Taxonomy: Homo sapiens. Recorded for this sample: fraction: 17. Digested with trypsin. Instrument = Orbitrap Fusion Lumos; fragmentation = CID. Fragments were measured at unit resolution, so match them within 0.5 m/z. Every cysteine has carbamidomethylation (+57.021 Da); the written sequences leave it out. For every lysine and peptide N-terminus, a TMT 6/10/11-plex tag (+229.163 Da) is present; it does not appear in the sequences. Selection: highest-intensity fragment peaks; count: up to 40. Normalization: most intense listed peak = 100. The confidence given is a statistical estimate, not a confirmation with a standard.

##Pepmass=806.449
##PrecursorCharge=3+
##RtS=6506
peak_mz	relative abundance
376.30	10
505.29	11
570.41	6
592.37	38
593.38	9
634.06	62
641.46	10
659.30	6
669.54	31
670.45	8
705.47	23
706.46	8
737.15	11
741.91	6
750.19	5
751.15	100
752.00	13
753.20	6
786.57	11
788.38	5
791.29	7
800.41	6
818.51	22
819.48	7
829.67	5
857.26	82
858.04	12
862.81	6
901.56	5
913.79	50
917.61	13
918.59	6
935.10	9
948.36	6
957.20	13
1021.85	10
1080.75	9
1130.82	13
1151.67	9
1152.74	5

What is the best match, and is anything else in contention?
KCEFQDAYVLLSEK - 99%

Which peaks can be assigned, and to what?
376.30: y1
505.29: y2
592.37: y3
705.47: y4
818.51: y5
917.61: y6
1080.75: y7
669.54: b7(2+)
751.15: b8(2+)
857.26: b10(2+)
913.79: b11(2+)
957.20: b12(2+)
1021.85: b13(2+)
741.91: b8-18(2+)
634.06: y9(2+) or b6(2+)
1151.67: b5 or y8
593.38: y3+i
706.46: y4+i
819.48: y5+i
918.59: y6+i

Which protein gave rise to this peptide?
60 kDa heat shock protein, mitochondrial (HSPD1, P10809), residues 236 to 249.

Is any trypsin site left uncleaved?
1, namely after K1.

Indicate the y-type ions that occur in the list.
y1, y2, y3, y4, y5, y6 and y7.

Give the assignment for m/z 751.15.
The identity of the m/z 751.15 peak is b8(2+): the first 8 residues (KCEFQDAY), charge 2+.